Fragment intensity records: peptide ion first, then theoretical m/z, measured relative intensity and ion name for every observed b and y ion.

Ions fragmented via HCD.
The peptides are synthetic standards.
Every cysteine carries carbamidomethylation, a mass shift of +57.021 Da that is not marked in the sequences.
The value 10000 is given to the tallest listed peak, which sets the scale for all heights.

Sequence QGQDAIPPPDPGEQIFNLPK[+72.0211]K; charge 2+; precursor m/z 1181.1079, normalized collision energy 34
1342.737 : 10000 (y11)
444.282 : 6641 (y3)
1748.922 : 6362 (y15)
500.210 : 3218 (b5)
826.438 : 3171 (y14++)
874.965 : 2482 (y15++)
1651.869 : 2433 (y14)
314.146 : 2380 (b3)
186.087 : 1702 (b2)
1554.816 : 1608 (y13)
557.366 : 1410 (y4)
147.113 : 1296 (y1)
613.294 : 1212 (b6)
429.173 : 1154 (b4)
671.409 : 1113 (y5)
347.229 : 1108 (y2)
818.477 : 1083 (y6)
671.872 : 748 (y11++)
1457.763 : 656 (y12)
1059.620 : 618 (y8)

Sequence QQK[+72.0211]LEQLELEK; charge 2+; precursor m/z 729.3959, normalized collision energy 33
888.467 : 10000 (y7)
1001.551 : 7549 (y8)
1201.667 : 5933 (y9)
389.239 : 5435 (y3)
147.113 : 4421 (y1)
276.155 : 3918 (y2)
518.282 : 3792 (y4)
631.366 : 3357 (y5)
257.124 : 3230 (b2)
759.425 : 3169 (y6)
457.241 : 1688 (b3)
601.337 : 805 (y9++)
827.426 : 618 (b6)
699.367 : 300 (b5)
1329.726 : 275 (y10)

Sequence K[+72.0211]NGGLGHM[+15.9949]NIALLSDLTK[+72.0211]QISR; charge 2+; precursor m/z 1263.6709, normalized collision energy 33
1416.806 : 10000 (y12)
1119.600 : 6104 (y9)
1232.684 : 5996 (y10)
917.541 : 5132 (y7)
1345.769 : 4973 (y11)
1643.933 : 4048 (y14)
736.374 : 3967 (b7)
804.457 : 1935 (y6)
1032.568 : 1886 (y8)
1529.890 : 1810 (y13)
503.294 : 1759 (y4)
262.151 : 1726 (y2)
703.410 : 1356 (y5)
175.119 : 1214 (y1)
1106.591 : 1190 (y20++)
997.452 : 1187 (b9)
1294.657 : 1070 (b12)
375.235 : 1050 (y3)
1110.536 : 989 (b10)
1181.573 : 925 (b11)
883.409 : 867 (b8)
315.166 : 802 (b2)
1790.968 : 750 (y15)
429.209 : 737 (b4)
964.517 : 731 (y16++)
1407.741 : 685 (b13)
993.028 : 667 (y17++)

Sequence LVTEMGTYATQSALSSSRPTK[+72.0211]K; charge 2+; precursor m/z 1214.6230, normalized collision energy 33
1462.786 : 10000 (y13)
1533.823 : 9663 (y14)
1233.680 : 8188 (y11)
962.527 : 7432 (y8)
1075.611 : 6504 (y9)
1854.956 : 6309 (y17)
1146.648 : 6084 (y10)
1361.738 : 5962 (y12)
1696.886 : 5630 (y15)
875.495 : 4470 (y7)
443.250 : 3406 (b4)
314.207 : 3352 (b3)
213.160 : 3274 (b2)
347.229 : 2659 (y2)
993.502 : 2554 (y18++)
1108.547 : 2495 (y20++)

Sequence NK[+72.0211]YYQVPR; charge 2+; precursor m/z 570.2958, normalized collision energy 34
825.425 : 10000 (y6)
662.362 : 5444 (y5)
315.166 : 4453 (b2)
272.172 : 2815 (y2)
499.299 : 1600 (y4)
478.230 : 1117 (b3)
175.119 : 972 (y1)
371.240 : 966 (y3)
1025.542 : 326 (y7)
513.274 : 76 (y7++)
641.293 : 71 (b4)

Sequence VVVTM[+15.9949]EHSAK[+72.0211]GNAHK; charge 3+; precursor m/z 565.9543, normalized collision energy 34
749.359 : 10000 (y13++)
199.144 : 9600 (b2)
699.825 : 5913 (y12++)
884.458 : 4031 (y8)
1021.517 : 2499 (y9)
526.273 : 2301 (y5)
511.262 : 2258 (y9++)
798.894 : 2249 (y14++)
284.172 : 2146 (y2)
797.426 : 2113 (y7)
649.301 : 1714 (y11++)
1150.560 : 1697 (y10)
147.113 : 1370 (y1)
726.389 : 1179 (y6)
575.784 : 1137 (y10++)
355.209 : 719 (y3)
298.213 : 287 (b3)

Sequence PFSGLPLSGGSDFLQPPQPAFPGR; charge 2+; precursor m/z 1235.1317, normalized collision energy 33
966.516 : 10000 (y9)
644.352 : 2600 (y6)
1967.997 : 1987 (y19)
389.182 : 1938 (b4)
329.193 : 1799 (y3)
502.266 : 1135 (b5)
245.128 : 1021 (b2)
1094.574 : 934 (y10)
1354.727 : 914 (y12)
1670.828 : 898 (y16)
332.160 : 853 (b3)
1757.861 : 825 (y17)
869.463 : 823 (y8)
1207.658 : 553 (y11)
476.262 : 526 (y4)
175.119 : 435 (y1)
599.319 : 412 (b6)
1613.807 : 341 (y15)
1469.754 : 308 (y13)
1115.537 : 282 (b12)
1556.786 : 280 (y14)
712.403 : 277 (b7)
1503.748 : 212 (b15)
1870.945 : 197 (y18)
799.435 : 164 (b8)
1262.605 : 164 (b13)
1375.689 : 164 (b14)
772.410 : 135 (y7)
547.299 : 128 (y5)
232.140 : 93 (y2)